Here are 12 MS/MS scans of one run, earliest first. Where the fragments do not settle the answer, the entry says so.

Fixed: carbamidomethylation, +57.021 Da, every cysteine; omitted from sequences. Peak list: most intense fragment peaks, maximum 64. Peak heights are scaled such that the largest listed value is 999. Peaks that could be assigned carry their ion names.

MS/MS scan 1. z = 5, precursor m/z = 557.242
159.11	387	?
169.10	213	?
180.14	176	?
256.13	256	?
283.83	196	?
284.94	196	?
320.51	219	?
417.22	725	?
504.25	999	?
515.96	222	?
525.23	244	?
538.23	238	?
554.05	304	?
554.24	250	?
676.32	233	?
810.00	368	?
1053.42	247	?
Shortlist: no reliable match

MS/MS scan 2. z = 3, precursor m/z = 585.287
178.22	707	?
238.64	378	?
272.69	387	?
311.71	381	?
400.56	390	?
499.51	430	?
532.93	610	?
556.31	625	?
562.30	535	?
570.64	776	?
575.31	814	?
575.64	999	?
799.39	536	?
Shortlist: unknown

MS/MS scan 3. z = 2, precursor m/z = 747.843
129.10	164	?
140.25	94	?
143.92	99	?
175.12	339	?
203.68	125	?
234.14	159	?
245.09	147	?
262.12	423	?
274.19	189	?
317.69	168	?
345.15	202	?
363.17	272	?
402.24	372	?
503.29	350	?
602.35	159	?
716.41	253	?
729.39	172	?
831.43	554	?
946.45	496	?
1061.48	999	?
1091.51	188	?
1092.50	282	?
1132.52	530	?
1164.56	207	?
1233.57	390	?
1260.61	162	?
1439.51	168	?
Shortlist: unassigned

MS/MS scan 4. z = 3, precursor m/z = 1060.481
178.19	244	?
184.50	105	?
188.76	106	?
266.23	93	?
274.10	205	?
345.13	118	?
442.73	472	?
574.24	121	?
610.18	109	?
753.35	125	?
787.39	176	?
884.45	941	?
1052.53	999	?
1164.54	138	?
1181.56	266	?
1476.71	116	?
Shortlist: unassigned

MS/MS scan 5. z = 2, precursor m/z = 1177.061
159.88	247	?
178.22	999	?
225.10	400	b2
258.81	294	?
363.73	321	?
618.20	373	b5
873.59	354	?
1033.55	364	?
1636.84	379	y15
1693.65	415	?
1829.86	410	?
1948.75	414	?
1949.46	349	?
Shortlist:
1. SHMM(ox)DVQGSTQDSAIKDFVLK [outside chance]
2. SHM(ox)MDVQGSTQDSAIKDFVLK [outside chance]

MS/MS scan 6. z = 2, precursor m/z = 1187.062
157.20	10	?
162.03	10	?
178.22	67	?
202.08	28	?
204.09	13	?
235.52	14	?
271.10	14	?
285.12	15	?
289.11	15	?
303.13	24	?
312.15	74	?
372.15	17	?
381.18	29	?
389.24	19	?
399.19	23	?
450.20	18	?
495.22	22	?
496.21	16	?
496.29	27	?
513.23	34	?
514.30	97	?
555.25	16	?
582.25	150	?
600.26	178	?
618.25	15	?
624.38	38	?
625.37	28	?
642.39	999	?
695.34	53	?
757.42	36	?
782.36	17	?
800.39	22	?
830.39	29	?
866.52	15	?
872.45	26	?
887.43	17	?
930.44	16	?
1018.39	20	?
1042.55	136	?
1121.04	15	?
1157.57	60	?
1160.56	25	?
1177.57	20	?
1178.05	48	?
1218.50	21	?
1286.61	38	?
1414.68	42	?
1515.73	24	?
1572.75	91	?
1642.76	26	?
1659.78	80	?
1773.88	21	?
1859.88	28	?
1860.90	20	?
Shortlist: none found

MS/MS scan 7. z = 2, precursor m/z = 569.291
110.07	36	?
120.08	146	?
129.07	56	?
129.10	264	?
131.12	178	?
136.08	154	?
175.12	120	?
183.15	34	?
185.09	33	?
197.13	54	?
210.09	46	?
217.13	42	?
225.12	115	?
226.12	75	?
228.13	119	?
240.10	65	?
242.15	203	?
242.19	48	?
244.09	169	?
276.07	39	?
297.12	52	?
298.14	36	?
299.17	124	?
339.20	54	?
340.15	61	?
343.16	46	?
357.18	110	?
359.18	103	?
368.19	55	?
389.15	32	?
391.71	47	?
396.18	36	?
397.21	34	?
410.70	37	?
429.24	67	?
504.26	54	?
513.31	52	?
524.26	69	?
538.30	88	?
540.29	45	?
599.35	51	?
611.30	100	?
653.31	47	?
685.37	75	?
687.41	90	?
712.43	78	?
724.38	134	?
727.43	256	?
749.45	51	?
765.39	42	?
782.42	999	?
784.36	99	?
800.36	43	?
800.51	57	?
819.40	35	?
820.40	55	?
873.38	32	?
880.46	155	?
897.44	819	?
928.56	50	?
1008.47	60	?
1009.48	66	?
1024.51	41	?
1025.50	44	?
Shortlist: no reliable match
Several fragments fit a peptide of similar m/z: LQDPFSLYR/2 at m/z 569.80, with y1 175.12, b2 242.15, b3 357.18, y4 538.30, y5 685.37, y6 782.42, y7 897.44, y8 1025.50

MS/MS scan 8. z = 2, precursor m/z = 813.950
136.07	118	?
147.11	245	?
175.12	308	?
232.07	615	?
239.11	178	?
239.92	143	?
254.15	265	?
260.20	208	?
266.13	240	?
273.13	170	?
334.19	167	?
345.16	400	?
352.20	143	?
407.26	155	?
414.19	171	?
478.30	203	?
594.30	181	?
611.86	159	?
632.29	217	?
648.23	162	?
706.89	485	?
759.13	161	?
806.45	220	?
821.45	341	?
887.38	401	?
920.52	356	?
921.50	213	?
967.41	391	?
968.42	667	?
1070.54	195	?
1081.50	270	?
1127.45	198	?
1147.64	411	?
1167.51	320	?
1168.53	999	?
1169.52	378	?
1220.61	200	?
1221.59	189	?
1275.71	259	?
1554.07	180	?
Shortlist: not identified

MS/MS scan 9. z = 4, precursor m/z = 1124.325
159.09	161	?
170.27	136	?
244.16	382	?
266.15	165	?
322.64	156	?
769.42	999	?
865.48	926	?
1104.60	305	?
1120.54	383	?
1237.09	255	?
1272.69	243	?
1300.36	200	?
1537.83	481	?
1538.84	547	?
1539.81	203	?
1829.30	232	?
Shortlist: not identified

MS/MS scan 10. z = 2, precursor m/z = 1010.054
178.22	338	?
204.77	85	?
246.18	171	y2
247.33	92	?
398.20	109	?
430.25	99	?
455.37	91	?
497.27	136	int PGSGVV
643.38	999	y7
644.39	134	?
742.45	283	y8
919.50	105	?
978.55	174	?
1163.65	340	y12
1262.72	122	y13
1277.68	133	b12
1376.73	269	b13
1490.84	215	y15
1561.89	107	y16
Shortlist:
1. IASWADLVNAHVVPGSGVVK [probable]
Modified residues: none
Cleavages seen: 7 of 19
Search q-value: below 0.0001
Species: Homo sapiens

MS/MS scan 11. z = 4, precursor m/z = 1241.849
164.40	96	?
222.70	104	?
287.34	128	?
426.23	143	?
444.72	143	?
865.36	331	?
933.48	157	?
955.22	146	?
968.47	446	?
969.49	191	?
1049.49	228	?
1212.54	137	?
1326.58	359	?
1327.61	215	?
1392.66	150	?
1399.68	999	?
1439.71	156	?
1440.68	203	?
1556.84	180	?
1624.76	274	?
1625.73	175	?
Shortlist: no peptide assigned

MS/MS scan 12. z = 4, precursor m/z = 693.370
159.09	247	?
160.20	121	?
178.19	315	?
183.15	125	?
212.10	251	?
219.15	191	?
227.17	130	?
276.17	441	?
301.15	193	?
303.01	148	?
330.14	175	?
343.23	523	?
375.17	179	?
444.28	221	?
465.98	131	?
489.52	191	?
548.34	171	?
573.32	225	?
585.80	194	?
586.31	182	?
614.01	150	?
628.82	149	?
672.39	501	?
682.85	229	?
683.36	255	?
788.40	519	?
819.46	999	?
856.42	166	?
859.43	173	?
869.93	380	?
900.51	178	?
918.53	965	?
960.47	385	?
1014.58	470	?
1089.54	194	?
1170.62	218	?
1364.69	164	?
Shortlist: no reliable match
Several fragments fit a peptide of similar m/z: FKPSYVHSFGLTPNYIVFVETPVK/4 at m/z 693.12, with b2 276.17, y3 343.23, y4 444.28, y5 573.32, y6 672.39, y7 819.46, y8 918.53, b12 1364.69

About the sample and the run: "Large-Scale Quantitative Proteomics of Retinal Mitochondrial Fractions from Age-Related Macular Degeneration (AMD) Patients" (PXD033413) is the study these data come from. Organism: Homo sapiens. Recorded for this sample: material: retinal pigment epithelium, organelle-enriched fraction; clinical group: no AMD (Minnesota Grading System stage 1). The peptides come from proteins digested with trypsin. Recorded on Orbitrap Fusion Lumos.